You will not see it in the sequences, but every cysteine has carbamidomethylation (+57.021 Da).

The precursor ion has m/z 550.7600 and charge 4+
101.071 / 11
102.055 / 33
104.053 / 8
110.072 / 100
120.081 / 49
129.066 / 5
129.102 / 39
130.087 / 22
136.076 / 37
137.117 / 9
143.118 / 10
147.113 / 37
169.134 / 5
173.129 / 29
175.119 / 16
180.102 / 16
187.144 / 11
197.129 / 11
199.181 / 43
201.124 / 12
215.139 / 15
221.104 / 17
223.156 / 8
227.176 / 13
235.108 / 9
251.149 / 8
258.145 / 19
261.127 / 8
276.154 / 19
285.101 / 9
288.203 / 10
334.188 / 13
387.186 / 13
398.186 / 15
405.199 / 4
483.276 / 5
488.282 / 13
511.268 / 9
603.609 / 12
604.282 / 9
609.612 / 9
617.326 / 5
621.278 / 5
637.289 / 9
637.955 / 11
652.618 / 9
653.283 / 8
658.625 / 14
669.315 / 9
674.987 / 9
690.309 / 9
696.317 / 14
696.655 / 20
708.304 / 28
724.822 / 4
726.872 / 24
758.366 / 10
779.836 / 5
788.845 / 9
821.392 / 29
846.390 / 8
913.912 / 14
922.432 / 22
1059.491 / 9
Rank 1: LLM[Oxidation]HLEEMQHTISTDEEK
Match probability: 0.98
Alternative assignments: none close
PTMs: oxidation on M3 | Calculated monoisotopic mass: 2199.0188 Da | Precursor mass error: -3.6 ppm | Backbone bonds with an ion: 13 of 17 | Source protein: Rho guanine nucleotide exchange factor 1 (ARHGEF1, Q92888) | Species: Homo sapiens | Residues whose order the peaks leave open: E6-Q9, T14-D15
Peak identities: 101.071 [immonium Q], 102.055 [immonium E], 104.053 [immonium M], 110.072 [immonium H], 129.102 [y1-H2O+], 130.087 [y1-NH3+], 147.113 [y1+], 173.129 [int IS-CO], 187.144 [int TI-CO], 197.129 [int TI-H2O], 199.181 [a2+], 201.124 [int IS], 215.139 [int TI], 223.156 [int HL-CO], 227.176 [b2+], 251.149 [int HL], 258.145 [y2-H2O+], 261.127 [int LM[Oxidation]], 276.154 [y2+], 285.101 [int M[Oxidation]H], 387.186 [y3-H2O+], 398.186 [int LM[Oxidation]H], 405.199 [y3+], 483.276 [a4+], 511.268 [b4+], 609.612 [y15+++], 621.278 [y5+], 658.625 [y16+++], 696.317 [y17+++], 696.655 [y17+++ 13C], 708.304 [y6+], 779.836 [y13-H2O++], 788.845 [y13++], 821.392 [y7+], 913.912 [y15++], 922.432 [y8+], 1059.491 [y9+]

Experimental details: The sample was sourced from Homo sapiens. The digesting enzyme was trypsin. MS2 fragmentation method: HCD.